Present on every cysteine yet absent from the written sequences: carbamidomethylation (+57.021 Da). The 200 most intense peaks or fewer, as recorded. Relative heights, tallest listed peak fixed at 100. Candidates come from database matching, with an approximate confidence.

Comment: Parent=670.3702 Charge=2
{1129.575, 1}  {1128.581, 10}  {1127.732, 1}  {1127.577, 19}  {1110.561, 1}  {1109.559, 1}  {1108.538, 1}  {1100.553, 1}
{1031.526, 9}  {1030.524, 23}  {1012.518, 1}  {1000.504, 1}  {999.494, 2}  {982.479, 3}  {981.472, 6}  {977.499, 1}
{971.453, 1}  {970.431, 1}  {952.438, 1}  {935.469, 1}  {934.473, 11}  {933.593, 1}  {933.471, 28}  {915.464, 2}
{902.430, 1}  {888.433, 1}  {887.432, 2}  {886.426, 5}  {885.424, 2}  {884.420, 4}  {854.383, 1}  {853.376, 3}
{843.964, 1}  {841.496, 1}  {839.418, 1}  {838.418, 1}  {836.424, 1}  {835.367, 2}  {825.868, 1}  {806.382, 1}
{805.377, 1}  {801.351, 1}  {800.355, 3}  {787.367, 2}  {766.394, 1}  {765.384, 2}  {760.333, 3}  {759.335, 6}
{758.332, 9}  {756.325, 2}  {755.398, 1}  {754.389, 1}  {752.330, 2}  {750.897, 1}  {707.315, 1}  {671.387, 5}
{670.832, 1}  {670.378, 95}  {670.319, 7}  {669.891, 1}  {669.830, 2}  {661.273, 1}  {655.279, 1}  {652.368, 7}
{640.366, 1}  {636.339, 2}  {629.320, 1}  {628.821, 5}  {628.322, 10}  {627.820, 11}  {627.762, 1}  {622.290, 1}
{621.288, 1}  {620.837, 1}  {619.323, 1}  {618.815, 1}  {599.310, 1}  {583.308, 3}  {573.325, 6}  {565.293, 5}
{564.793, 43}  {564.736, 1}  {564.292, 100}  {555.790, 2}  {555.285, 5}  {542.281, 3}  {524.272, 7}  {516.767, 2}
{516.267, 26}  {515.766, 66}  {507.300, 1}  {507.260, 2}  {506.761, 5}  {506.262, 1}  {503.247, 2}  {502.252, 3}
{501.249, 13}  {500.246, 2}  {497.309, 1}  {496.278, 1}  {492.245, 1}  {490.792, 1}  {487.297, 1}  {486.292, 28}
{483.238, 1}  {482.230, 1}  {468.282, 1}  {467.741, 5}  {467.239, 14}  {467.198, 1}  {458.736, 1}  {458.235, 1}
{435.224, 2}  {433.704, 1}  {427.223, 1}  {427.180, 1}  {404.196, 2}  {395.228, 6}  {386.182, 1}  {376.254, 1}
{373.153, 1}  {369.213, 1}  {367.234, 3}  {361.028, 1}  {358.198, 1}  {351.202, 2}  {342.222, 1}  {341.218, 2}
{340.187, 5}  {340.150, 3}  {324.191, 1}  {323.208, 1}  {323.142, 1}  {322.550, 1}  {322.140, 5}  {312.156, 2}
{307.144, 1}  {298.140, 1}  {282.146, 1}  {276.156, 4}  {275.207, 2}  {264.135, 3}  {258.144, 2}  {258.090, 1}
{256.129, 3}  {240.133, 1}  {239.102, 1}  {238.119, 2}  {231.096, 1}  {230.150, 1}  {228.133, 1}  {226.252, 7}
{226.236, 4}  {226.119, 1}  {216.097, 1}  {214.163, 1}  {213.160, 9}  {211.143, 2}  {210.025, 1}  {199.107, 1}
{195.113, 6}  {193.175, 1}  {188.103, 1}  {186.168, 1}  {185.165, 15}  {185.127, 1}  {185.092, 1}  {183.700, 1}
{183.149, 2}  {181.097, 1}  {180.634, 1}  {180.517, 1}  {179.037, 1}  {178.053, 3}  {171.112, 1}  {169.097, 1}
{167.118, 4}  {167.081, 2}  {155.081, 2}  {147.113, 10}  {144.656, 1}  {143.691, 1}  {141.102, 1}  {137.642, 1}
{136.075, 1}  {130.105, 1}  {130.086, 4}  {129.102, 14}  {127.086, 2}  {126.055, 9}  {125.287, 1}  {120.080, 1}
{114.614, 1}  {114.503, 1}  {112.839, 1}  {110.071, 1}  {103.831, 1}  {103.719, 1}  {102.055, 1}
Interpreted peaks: 102.055 = E immonium | 129.102 = y1-H2O | 130.086 = y1-NH3 | 130.105 = y1-H2O isotope | 141.102 = internal-PA-CO | 147.113 = y1 | 167.118 = internal-PP-CO | 169.097 = internal-PA | 183.149 = internal-LP-CO | 185.165 = a2 | 186.168 = a2 isotope | 195.113 = internal-PP | 211.143 = internal-LP | 213.160 = b2 | 214.163 = b2 isotope | 230.150 = internal-TK | 275.207 = y2 | 298.140 = internal-PAE | 376.254 = y3 | 427.180 = internal-PAEE | 458.235 = y8-H2O++ | 458.736 = y8-H2O++ isotope | 467.239 = y8++ | 467.741 = y8++ isotope | 492.245 = internal-PPPAE | 506.761 = y9-H2O++ | 507.260 = y9-H2O++ isotope | 507.300 = y4 | 515.766 = y9++ | 516.267 = y9++ isotope | 516.767 = y9++ 2nd isotope | 555.285 = y10-H2O++ | 555.790 = y10-H2O++ isotope | 564.292 = y10++ | 564.793 = y10++ isotope | 565.293 = y10++ 2nd isotope | 620.837 = y11++ | 621.288 = internal-PPPAEE | 622.290 = internal-PPPAEE isotope | 636.339 = y5 | 655.279 = internal-PPAEEM | 765.384 = y6 | 766.394 = y6 isotope | 836.424 = y7 | 915.464 = y8-H2O | 933.471 = y8 | 934.473 = y8 isotope | 935.469 = y8 2nd isotope | 1012.518 = y9-H2O | 1030.524 = y9 | 1031.526 = y9 isotope | 1109.559 = y10-H2O | 1110.561 = y10-H2O isotope | 1127.577 = y10 | 1128.581 = y10 isotope | 1129.575 = y10 2nd isotope
Ranking: {"VLPPPAEEMTKK": 0.99}
Modified residues: none
Precursor error: +3.1 ppm
Backbone bonds with an ion: 11 of 11
Specificity: one end was not made by the enzyme
Order not shown by the fragments: none

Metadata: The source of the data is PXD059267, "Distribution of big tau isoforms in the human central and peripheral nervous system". Sample organism: Homo sapiens. Sample conditions: material: spinal cord. The proteins underwent trypsin digestion. The instrument was Orbitrap Exploris 480, and the fragmentation method was HCD.